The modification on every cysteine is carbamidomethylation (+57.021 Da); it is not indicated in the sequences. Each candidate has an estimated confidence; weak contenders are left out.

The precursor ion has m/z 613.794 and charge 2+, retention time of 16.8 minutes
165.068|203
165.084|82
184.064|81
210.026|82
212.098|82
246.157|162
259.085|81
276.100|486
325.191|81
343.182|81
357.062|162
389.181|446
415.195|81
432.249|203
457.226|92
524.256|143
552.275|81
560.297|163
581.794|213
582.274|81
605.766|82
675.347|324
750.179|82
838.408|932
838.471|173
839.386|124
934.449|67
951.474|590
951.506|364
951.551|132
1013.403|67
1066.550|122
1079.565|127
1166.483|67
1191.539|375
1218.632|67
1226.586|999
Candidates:
#1 M[+15.9949]QLYDQSVAR (0.99)
Modifications: oxidation on M1
Bond coverage: 7 of 9
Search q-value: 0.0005
Source protein: GDP dissociation inhibitor (X801_06348, A0A1S8WTQ2)
Position in protein: 215-224
Species: Opisthorchis viverrini
Annotated peaks: 1226.586 is precursor, 838.408 is y_7, 951.474 is y_8, 276.100 is b_2, 389.181 is b_3, 675.347 is y_6, 581.794 is precursor-CH4SO++, 432.249 is y_4, 560.297 is y_5, 246.157 is y_2, 1079.565 is y_9, 212.098 is b_2-CH4SO, 325.191 is b_3-CH4SO, 259.085 is b_2-NH3, 934.449 is y_8-NH3

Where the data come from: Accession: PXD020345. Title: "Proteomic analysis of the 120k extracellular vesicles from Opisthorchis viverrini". The specimen is from Opisthorchis viverrini. Vesicles from adult fluke culture medium purified by ultracentrifugation and an iodixanol gradient; trypsin shaving, sonication cargo release, Triton/SDS membrane solubilisation; in-gel digestion (5 slices); Eksigent nanoLC C18, TripleTOF 6600, positive mode, information-dependent acquisition. Sample conditions: material: 120k extracellular vesicles from adult worm excretory/secretory products; medium: RPMI 1640 with 1% glucose; extract: intravesicular cargo proteins (sonication release); fraction: gel slice 3. Digestion of the proteins employed trypsin. MS instrument: TripleTOF 6600.